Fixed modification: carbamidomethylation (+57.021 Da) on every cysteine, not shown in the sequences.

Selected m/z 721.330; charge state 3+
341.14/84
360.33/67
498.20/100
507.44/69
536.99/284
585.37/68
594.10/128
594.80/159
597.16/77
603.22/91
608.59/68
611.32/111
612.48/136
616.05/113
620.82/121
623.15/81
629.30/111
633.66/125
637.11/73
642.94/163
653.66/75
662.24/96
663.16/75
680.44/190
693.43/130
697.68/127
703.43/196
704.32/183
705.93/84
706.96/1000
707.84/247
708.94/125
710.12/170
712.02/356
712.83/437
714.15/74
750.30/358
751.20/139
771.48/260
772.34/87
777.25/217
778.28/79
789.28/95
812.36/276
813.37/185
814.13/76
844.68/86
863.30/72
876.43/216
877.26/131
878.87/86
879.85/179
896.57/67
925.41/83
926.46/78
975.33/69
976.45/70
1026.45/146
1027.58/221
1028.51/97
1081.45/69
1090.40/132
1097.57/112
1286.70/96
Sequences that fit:
  ADAFSEEPQDPVVDSPTETK | 0.90
Chemical formula: C92H140N22O38
Share of listed intensity explained: 37%
Bond coverage: 7 of 19
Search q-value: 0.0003
Taxon: Ceratopteris richardii
Observed mass: 2160.968 Da
Annotated peaks: 536.99 [y10++ or b10-H2O++], 594.10 [b11++ or y11++], 603.22 [b6-H2O], 662.24 [y6], 693.43 [b13++], 706.96 [y13++], 750.30 [b7], 751.20 [b7 isotope], 771.48 [y14++], 777.25 [y7], 778.28 [y7 isotope], 876.43 [y8], 877.26 [y8 isotope], 879.85 [y16++], 1090.40 [b10], 1286.70 [b12]

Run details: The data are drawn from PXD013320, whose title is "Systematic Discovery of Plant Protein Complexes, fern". The sample derives from Ceratopteris richardii. Recorded for this sample: run type: fraction series; material: frond extract; extract: native extract, size exclusion chromatography. Proteins were cut into peptides with trypsin. Run on Orbitrap Fusion. MS2 resolution: low (0.5 m/z tolerance).